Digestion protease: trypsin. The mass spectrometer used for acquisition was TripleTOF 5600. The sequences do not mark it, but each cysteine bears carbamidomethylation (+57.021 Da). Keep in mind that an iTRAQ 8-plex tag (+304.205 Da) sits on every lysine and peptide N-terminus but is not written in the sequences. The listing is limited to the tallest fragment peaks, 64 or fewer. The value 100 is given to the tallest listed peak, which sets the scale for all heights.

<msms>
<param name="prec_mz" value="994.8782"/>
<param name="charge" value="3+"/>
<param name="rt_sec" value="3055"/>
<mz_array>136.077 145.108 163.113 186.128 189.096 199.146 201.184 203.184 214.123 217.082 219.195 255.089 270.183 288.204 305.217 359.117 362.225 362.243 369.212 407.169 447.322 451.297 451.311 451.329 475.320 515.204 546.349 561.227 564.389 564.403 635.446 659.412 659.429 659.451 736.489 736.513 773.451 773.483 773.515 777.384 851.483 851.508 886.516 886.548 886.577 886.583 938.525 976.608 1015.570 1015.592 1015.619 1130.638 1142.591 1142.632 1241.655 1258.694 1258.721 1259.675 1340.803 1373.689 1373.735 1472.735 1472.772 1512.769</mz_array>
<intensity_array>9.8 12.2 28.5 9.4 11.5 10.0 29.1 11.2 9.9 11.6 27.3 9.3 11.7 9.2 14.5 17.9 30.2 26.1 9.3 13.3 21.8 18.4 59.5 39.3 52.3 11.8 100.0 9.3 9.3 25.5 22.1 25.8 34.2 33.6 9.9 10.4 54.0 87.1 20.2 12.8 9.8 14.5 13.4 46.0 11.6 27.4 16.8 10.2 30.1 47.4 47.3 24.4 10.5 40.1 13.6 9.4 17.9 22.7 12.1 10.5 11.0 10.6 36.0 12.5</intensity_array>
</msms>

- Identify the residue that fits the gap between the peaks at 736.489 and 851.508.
  Gap: 115.019 | Match: aspartate (D) | Residue mass: 115.027

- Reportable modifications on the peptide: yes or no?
  Yes. Modification list: deamidation on N8.

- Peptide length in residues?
  Number of residues: 23.

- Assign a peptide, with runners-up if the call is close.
  GIALNLEN(deam)ENVGIVVFGSDTAIK, 95%

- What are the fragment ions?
  199.15	int VV
217.08	int DT
270.18	int VGI
359.12	int N(deam)EN
447.32	a2
451.31	y1
475.32	b2
546.35	b3
564.40	y2
635.45	y3
659.43	b4
736.49	y4
773.48	b5
851.51	y5
886.58	b6
1015.62	b7
1130.64	b8
1142.63	y8
1241.66	b9-H2O
1259.68	b9
1373.74	b10
1472.77	b11
1512.77	b12-NH3

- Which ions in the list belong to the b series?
  b2, b3, b4, b5, b6, b7, b8, b9, b10 and b11.

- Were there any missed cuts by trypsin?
  None present.

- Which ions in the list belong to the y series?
  y1, y2, y3, y4, y5 and y8.